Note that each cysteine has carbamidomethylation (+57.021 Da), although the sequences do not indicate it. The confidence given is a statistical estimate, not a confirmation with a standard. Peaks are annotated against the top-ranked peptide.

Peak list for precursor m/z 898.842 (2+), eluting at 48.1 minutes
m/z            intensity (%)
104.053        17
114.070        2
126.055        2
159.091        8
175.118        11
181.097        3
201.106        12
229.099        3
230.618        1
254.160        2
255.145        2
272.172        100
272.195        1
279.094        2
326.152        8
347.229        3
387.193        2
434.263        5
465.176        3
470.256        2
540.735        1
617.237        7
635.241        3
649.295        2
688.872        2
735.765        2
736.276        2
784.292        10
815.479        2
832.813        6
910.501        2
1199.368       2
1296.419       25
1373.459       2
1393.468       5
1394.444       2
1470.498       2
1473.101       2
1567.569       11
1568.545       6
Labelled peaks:
m/z 175.118: y1
m/z 272.172: y2
m/z 387.193: y3
m/z 649.295: y5
m/z 1373.459: y11
m/z 1470.498: y12
m/z 735.765: y12 2+
m/z 1567.569: y13
m/z 784.292: y13 2+
m/z 832.813: y14 2+
m/z 229.099: b2
m/z 326.152: b3
m/z 254.160: y2-H2O
m/z 255.145: y2-NH3
m/z 201.106: a2
m/z 104.053: imm. M
Assignment: MPPPCSDSCDFDDPR at M+1
Assignment confidence: 99%
Mods: only the fixed ones
Matched intensity: 68%
Backbone bonds with an ion: 8 of 14
Protein: Phospholipid-transporting ATPase IB (ATP8A2, Q9NTI2)
Species: Homo sapiens

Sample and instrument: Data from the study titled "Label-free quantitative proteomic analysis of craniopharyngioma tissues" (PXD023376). Taxon: Homo sapiens. Experimental condition: material: tumor tissue; clinical group: adamantinomatous craniopharyngioma. Protein digestion was performed with trypsin. The spectra come from Q Exactive Plus, and fragmentation was by HCD.